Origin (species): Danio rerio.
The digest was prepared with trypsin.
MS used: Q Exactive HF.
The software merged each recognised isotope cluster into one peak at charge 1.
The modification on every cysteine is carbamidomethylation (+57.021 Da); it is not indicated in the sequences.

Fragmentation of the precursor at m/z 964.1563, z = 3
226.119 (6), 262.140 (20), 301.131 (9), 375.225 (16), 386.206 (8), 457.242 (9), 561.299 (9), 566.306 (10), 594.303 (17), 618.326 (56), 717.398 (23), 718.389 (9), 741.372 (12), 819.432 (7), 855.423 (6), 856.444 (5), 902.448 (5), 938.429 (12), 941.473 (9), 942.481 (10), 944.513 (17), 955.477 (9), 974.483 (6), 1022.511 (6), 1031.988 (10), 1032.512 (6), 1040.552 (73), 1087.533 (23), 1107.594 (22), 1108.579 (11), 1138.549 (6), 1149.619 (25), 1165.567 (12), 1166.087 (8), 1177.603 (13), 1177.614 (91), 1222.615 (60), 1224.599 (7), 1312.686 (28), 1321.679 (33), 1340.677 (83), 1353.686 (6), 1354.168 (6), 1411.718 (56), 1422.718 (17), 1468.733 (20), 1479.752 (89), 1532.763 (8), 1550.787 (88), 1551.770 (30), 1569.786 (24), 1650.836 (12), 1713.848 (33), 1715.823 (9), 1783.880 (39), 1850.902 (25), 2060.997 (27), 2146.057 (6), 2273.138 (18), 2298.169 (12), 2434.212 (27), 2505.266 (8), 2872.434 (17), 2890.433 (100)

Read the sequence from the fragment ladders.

With m/z 964.1563 and charge 3+, the precursor has a neutral mass of 2889.447 Da.

y series (read from the C-terminus; start 19.018, water plus a proton):
y2 262.140: +243.122 = possibly D + K, or R + S (order not shown)
y3 375.225: +113.085 = L/I
y4 561.299: +186.074 = W
y5 618.326: +57.027 = G
y6 717.398: +99.072 = V
y8 944.513: +227.115 = possibly L/I + N, or Q + V (order not shown)
y9 1107.594: +163.081 = Y
y10 1222.615: +115.021 = D
y11 1321.679: +99.064 = V
y12 1422.718: +101.039 = T
y13 1479.752: +57.034 = G
y14 1550.787: +71.035 = A
y15 1713.848: +163.061 = Y
y16 1850.902: +137.054 = H
y 2434.212: +583.310 = a gap that this step does not resolve
y 2505.266: +71.054 = A
Last y ion to MH+: 385.19 = a gap that this step does not resolve

From a start of one proton (1.007), the b ions read from the N-terminal end:
b 386.206: +385.199 = a gap that this step does not resolve
b 457.242: +71.036 = A
b 594.303: +137.061 = H
b 741.372: +147.069 = F
b 941.473: +200.101 = possibly L/I + S, or T + V (order not shown)
b 1040.552: +99.079 = V
b 1177.614: +137.062 = H
b 1340.677: +163.063 = Y
b 1411.718: +71.041 = A
b 1468.733: +57.015 = G
b 1569.786: +101.053 = T
b 1783.880: +214.094 = possibly D + V (order not shown)
b 2060.997: +277.117 = possibly N + Y (order not shown)
b 2273.138: +212.141 = possibly L/I + V (order not shown)

Given the precursor mass, the b ion at 2060.997 and the y ion at 944.513 break bonds that are 114.05 apart: N
Given the precursor mass, the b ion at 2060.997 and the y ion at 717.398 break bonds that are 113.07 apart: L/I

What the steps support is (385.199 Da)AHF(200.101 Da)VHYAGTVDYNLVGWL(243.122 Da); they leave the rest open. Leu and Ile weigh the same, so both are written L.

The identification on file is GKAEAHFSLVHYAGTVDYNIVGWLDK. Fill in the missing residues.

GKAE weighs 385.196, for the gap of 385.199.
SL weighs 200.116, for the gap of 200.101.
DK weighs 243.122, for the gap of 243.122.
Total: 2889.445 Da calculated, 2889.447 Da from the precursor.

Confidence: near certain, 99%
Fragment annotation: 1177.614 -> b11; 1479.752 -> y13; 1550.787 -> y14; 1340.677 -> b12; 1040.552 -> b10; 1222.615 -> y10; 1411.718 -> b13; 618.326 -> y5; 1783.880 -> b17; 1713.848 -> y15; 1321.679 -> y11; 1551.770 -> b15-H2O; 1312.686 -> a12; 2434.212 -> y21; 2060.997 -> b19; 1149.619 -> a11; 1850.902 -> y16; 1569.786 -> b15; 1087.533 -> b20++; 717.398 -> y6; 1107.594 -> y9; 262.140 -> y2; 1468.733 -> b14; 2273.138 -> b21; 944.513 -> y8; 594.303 -> b6; 1422.718 -> y12; 375.225 -> y3; 1650.836 -> b16-H2O; 1165.567 -> b22++; 741.372 -> b7; 566.306 -> a6; 942.481 -> b9 iso1; 941.473 -> b9; 301.131 -> internal-HY; 561.299 -> y4; 457.242 -> b5; 2505.266 -> y22; 1532.763 -> y14-H2O; 386.206 -> b4; 902.448 -> y24+++